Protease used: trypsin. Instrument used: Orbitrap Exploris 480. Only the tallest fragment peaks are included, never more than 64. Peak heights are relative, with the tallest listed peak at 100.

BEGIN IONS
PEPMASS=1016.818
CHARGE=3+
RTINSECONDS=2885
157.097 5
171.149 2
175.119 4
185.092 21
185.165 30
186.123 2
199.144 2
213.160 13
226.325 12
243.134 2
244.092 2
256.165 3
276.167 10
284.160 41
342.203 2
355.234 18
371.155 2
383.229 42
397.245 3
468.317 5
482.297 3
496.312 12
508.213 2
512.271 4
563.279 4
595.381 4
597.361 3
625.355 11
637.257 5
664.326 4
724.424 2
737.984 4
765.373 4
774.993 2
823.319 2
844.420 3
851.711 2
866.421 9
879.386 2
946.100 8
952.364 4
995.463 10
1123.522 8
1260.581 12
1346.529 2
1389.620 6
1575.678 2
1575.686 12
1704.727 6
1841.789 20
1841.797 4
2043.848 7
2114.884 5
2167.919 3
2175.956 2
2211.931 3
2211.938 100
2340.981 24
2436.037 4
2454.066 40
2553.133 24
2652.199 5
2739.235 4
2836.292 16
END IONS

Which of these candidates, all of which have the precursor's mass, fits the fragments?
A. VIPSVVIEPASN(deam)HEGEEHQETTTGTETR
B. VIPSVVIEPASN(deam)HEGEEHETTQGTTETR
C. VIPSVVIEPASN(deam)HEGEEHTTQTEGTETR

VIPSVVIEPASN(deam)HEGEEHQETTTGTETR, option A. b and y ions matched to peaks: 26 for A, 22 for B and 22 for C.

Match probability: 0.95
Peak identities:
157.097: int PS-28
171.149: int VV-28
175.119: y_1
185.092: int PS
185.165: a_2
199.144: int VV
213.160: b_2
243.134: int IE
276.167: y_2
284.160: int PSV
342.203: int VIE
371.155: int PASN(deam)
383.229: int PSVV
397.245: b_4
468.317: a_5
496.312: b_5
508.213: int PASN(deam)H
563.279: y_5
595.381: b_6
625.355: int PSVVIE
637.257: int PASN(deam)HE
664.326: y_6
765.373: y_7
866.421: y_8
946.100: y_26^3
995.463: y_9
1123.522: y_10
1260.581: y_11
1389.620: y_12
1575.686: y_14
1704.727: y_15
1841.789: y_16
2043.848: y_18
2114.884: y_19
2211.938: y_20
2340.981: y_21
2436.037: y_22-18
2454.066: y_22
2553.133: y_23
2652.199: y_24
2739.235: y_25
2836.292: y_26